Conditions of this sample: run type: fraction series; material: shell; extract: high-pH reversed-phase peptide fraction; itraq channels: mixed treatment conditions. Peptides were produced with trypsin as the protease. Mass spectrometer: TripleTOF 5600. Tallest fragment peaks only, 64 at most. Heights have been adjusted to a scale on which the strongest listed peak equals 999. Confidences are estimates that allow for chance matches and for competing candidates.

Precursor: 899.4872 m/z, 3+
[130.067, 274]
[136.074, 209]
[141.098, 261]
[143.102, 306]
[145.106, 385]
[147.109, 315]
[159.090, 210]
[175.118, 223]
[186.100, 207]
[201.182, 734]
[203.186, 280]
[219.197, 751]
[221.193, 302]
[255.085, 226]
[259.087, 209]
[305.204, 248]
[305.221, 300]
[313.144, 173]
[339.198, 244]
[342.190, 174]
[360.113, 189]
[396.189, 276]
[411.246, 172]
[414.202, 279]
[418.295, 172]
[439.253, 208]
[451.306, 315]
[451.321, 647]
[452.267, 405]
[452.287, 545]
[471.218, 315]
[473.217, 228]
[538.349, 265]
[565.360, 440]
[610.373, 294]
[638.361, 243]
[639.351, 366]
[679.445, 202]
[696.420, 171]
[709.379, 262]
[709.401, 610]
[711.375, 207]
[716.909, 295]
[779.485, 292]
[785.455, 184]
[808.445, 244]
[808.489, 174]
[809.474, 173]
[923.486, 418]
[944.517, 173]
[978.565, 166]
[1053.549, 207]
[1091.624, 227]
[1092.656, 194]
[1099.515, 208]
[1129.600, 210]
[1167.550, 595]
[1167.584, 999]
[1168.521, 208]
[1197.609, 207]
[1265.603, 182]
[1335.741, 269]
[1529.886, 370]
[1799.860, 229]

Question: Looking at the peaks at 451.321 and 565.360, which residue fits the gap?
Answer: The gap is 114.039, which matches asparagine (N), residue mass 114.043.

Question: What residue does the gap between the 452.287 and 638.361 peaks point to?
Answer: The peaks are 186.074 apart, matching tryptophan (W) with residue mass 186.079.

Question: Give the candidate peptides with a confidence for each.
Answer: (+304.21)-FWAVDEDPPPFPTNTLNK(+304.21) (confident)

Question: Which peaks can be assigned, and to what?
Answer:
451.321	y1
709.401	b3
1167.550	b7
452.287	b1
565.360	y2
923.486	b5
1529.886	y11
716.909	y10++
610.373	a2
779.485	y4
1335.741	y9
638.361	b2
1091.624	y7
159.090	immonium W

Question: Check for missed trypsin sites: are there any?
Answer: There are none.

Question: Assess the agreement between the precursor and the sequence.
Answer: The theoretical m/z is 899.4775, which gives an error of +10.8 ppm.

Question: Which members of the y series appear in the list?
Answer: y1, y2, y4, y7, y9, y10 and y11.

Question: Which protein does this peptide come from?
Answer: glucose-6-phosphate 1-epimerase (Ahy_B04g070652, A0A444ZI52), residues 129 to 146; it is shared, with other genes numbering 1.